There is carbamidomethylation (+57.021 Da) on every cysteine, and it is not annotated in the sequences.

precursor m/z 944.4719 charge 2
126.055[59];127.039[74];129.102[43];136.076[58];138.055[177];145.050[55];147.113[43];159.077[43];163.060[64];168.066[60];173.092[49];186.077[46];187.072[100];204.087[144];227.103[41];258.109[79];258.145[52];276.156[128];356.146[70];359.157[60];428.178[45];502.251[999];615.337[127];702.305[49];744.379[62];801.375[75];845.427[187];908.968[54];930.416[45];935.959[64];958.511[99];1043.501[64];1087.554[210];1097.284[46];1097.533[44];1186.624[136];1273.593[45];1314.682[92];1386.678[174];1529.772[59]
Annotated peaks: 147.11: y1, 276.16: y2, 502.25: y4, 615.34: y5, 744.38: y6, 845.43: y7, 958.51: y8, 1087.55: y9, 1186.62: y10, 1314.68: y11, 1529.77: y13, 187.07: b2, 258.11: b3, 359.16: b4, 702.31: b7, 801.38: b8, 930.42: b9, 1043.50: b10, 1273.59: b12, 1386.68: b13, 129.10: y1-H2O, 258.15: y2-H2O, 428.18: b5-H2O, 159.08: a2, 935.96: prec-NH3^2, 173.09: internal-AT, 227.10: internal-PE, 356.15: internal-PEE
Match: GEATSQQVEITEIPEEK
Probability: 99%
Modified residues: none | Precursor error: +9.7 ppm | Share of listed intensity explained: 79% | Backbone bonds with an ion: 13 of 16 | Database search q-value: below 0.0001 | Precursor neutral mass: 1886.929 Da

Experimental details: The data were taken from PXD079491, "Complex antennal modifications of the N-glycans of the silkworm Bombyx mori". Species of origin: Bombyx mori. The sample: extract: HILIC glycopeptide enrichment, trypsin in-solution digest. Digestion protease: trypsin. Instrument: Q Exactive HF (fragmentation by HCD).